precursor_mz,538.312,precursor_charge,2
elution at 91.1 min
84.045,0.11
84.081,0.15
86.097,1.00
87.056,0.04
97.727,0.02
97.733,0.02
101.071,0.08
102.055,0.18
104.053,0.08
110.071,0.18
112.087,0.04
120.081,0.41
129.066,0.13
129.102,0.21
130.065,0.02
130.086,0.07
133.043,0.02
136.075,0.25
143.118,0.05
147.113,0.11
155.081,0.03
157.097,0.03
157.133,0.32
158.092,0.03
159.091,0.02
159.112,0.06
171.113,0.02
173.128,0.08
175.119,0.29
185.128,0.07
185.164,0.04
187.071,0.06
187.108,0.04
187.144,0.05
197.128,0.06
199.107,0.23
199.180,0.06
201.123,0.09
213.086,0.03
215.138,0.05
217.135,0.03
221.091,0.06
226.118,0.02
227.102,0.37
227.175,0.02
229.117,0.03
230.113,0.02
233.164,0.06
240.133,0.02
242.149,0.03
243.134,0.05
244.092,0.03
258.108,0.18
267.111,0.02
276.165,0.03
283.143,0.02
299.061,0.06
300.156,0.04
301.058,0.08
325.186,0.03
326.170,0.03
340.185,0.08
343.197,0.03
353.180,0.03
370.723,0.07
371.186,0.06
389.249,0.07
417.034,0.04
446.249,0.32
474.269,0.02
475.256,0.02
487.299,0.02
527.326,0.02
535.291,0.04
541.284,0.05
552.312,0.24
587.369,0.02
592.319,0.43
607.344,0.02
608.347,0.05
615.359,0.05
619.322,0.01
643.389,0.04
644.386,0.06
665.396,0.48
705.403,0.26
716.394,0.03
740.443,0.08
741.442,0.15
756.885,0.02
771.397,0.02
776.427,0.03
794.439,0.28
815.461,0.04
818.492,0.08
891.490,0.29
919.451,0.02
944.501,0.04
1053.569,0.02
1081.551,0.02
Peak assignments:
y(1) +R 175.119
y(2) +T 276.165
y(3) +L 389.249
y(4) +Y 552.312
y(5) +I 665.396
y(6) +E 794.439
y(7) +P 891.490
y(7)++ 446.249
b(2) +AI 185.128
y(1)-NH3 158.092
y(4)-NH3 535.291
y(6)-H2O 776.427
a(2) 157.133
int. IPE 340.185
immonium E-H2O 84.045
immonium L/I 86.097
immonium E 102.055
immonium R-NH3 112.087
immonium Y 136.075
Peptide call: AIPEIYLTR
Assignment confidence: secure, 99%
Mods: none
Elemental formula: C50H82N12O14
Monoisotopic mass: 1074.6073 Da
Bonds covered: 7 of 8
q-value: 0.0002
Residues whose order the peaks leave open: A1-I2

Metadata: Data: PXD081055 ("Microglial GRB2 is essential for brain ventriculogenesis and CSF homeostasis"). Sample species: Mus musculus. Protease used: trypsin. The mass spectrometer used was Q Exactive Plus, with HCD as the fragmentation method.